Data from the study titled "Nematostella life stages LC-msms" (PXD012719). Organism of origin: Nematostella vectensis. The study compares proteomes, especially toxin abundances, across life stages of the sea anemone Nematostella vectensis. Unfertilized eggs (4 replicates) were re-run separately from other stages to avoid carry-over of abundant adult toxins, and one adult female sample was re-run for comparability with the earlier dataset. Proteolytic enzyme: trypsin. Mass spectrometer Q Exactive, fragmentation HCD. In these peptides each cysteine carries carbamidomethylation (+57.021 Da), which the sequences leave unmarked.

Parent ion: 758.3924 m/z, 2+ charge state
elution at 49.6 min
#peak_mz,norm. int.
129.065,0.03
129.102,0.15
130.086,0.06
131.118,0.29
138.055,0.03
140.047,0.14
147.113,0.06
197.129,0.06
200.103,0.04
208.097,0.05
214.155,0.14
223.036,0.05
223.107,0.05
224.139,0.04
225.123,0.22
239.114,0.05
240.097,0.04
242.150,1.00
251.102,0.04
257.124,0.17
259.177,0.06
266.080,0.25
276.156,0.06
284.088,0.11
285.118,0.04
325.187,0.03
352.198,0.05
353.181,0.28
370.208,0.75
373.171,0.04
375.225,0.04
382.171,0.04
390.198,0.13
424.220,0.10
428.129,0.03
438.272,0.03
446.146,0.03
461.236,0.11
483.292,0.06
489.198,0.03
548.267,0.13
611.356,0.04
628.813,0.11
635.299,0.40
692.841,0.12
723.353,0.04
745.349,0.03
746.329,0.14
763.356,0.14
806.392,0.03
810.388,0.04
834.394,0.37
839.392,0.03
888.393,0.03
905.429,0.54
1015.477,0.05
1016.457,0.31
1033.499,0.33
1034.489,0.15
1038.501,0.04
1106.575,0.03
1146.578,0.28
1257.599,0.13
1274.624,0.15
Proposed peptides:
1) IQQLQAAQSSANEK, probability 99%
Theoretical neutral mass: 1514.7689 Da; Matched intensity: 77%; Cleavages seen: 12 of 13; Protein match: Uncharacterized protein (NEMVEDRAFT_v1g245886, A7SKK5); Residues: 233-246; Species: Nematostella vectensis; Measured neutral mass: 1514.770 Da
Ion assignments: 129.102 = y1-H2O; 130.086 = y1-NH3; 147.113 = y1; 200.103 = int(QA); 214.155 = a2; 224.139 = b2-H2O; 225.123 = b2-NH3; 242.150 = b2; 257.124 = int(QQ); 276.156 = y2; 352.198 = b3-H2O; 353.181 = b3-NH3; 370.208 = b3; 373.171 = y3-NH3; 390.198 = y3; 461.236 = y4; 483.292 = b4; 548.267 = y5; 611.356 = b5; 628.813 = y12-H2O++; 635.299 = y6; 692.841 = y13-H2O++; 745.349 = y7-H2O; 746.329 = y7-NH3; 763.356 = y7; 834.394 = y8; 905.429 = y9; 1015.477 = y10-H2O; 1016.457 = y10-NH3; 1033.499 = y10; 1146.578 = y11; 1257.599 = y12-NH3; 1274.624 = y12